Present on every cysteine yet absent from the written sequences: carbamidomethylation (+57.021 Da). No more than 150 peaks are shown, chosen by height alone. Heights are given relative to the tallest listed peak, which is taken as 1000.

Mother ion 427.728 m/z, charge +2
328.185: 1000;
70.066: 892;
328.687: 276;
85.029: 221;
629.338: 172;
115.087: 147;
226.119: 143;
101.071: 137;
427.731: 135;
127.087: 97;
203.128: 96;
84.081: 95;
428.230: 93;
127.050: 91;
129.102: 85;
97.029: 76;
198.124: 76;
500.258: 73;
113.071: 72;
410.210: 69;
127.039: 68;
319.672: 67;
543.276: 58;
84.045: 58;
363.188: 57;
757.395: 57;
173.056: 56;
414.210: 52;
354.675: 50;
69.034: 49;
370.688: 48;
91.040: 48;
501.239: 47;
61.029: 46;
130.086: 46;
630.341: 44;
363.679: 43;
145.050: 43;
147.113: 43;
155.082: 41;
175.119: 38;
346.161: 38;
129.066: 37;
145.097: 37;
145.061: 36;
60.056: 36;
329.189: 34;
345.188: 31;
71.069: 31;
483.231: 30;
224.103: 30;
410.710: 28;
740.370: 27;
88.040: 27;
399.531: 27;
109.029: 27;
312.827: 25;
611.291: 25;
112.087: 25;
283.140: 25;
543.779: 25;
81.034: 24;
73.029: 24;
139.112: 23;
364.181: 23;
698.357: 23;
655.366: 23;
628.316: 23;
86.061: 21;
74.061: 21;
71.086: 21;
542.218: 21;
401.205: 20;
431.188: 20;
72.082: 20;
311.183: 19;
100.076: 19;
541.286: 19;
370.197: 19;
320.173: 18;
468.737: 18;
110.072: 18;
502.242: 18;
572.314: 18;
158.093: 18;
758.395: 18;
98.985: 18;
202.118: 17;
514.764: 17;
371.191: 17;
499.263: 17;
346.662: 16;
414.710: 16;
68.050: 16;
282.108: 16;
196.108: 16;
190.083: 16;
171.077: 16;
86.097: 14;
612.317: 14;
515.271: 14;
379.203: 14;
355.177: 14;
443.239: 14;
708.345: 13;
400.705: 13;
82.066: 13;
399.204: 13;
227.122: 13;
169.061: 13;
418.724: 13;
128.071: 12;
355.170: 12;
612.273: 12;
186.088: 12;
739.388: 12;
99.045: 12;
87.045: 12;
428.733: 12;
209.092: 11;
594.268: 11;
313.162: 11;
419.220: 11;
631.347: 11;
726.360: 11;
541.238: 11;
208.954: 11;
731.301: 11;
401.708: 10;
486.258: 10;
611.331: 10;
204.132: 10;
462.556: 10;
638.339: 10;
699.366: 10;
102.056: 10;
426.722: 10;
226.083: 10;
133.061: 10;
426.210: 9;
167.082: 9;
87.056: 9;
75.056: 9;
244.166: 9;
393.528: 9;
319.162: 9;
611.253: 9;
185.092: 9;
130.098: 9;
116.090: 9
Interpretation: PQGPRGDK
Confidence: 0.85
Runners-up: something else (0.15)
Modified residues: none | Monoisotopic mass: 853.4406 Da | Intensity explained: 37% | Observed mass: 853.441 Da | Peptide ends: one end was not made by the enzyme | Order taken from the database: P4-R5, G6-D7
What each peak is:
mz,ion
147.113,y1
319.162,y3
572.314,y5
629.338,y6
757.395,y7
379.203,y7^2
226.119,b2
283.140,b3
708.345,b7
354.675,b7^2
129.102,y1-18
130.086,y1-17
611.331,y6-18
612.317,y6-17
739.388,y7-18
740.370,y7-17
370.197,y7-18^2
370.688,y7-17^2
209.092,b2-17
346.161,b7-17^2
198.124,a2
418.724,p-18^2
419.220,p-17^2
427.731,p^2
311.183,internal GPR
426.210,internal PRGD
70.066,imm. P
84.045,imm. Q-17
84.081,imm. K-17
88.040,imm. D
101.071,imm. Q
112.087,imm. R-17
71.069,imm. P+i
227.122,b2+i
346.662,b7-17^2+i
355.177,b7^2+i
371.191,y7-17^2+i
428.230,p^2+i
428.733,p^2+2i
630.341,y6+i
631.347,y6+2i
758.395,y7+i

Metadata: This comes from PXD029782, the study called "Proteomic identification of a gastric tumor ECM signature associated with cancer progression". Species: Homo sapiens. The study characterizes the extracellular matrix proteome of human gastric mucosa to find ECM remodeling linked to gastric cancer. Tissue from nine gastric adenocarcinoma patients (tumor, normal mucosa about 1 cm away and normal mucosa about 5 cm away) was decellularized and analysed by label-free quantitative proteomics. Experimental condition: material: normal distant gastric mucosa ECM (decellularized); clinical group: gastric adenocarcinoma patient. Proteins were proteolysed with trypsin. The instrument was Q Exactive, and the fragmentation method was HCD.